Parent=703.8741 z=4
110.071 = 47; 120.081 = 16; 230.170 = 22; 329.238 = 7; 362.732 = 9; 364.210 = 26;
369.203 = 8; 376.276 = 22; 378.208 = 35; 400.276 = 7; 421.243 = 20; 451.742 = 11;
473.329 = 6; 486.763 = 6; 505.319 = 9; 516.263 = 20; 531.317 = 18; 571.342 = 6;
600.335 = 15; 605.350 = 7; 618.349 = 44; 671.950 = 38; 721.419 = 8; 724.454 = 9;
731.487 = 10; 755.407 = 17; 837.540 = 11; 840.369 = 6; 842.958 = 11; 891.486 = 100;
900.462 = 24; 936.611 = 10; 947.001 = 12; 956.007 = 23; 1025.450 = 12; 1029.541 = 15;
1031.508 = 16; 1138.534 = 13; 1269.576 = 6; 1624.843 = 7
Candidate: [TMT6plex]-VAMSHFEPNEYIRYDLLEK[TMT6plex] (99%)
Theoretical neutral mass: 2811.4671 Da; Backbone bonds with an ion: 12 of 18; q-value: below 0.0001; Organism: Felis catus
Labelled peaks: y12++ (891.486), imm(H) (110.071), b4 (618.349), b5++ (378.208), y13++ (956.007), y1 (376.276), cleaved tag (230.170), b7++ (516.263), b3 (531.317), b5 (755.407), imm(F) (120.081), y14++ (1029.541), b4-H2O (600.335), y13-H2O++ (947.001), b6++ (451.742), y11++ (842.958), y4 (731.487), y2 (505.319), y9++ (721.419), b5-H2O++ (369.203), b2 (400.276), b1 (329.238)

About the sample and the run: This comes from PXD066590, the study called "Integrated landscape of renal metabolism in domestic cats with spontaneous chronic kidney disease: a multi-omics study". The origin of the sample is Felis catus. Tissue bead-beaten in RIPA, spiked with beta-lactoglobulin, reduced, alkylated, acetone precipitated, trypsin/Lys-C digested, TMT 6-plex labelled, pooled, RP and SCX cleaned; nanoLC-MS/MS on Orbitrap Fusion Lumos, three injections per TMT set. Proteolysis: trypsin. The mass spectrometer was Orbitrap Fusion Lumos.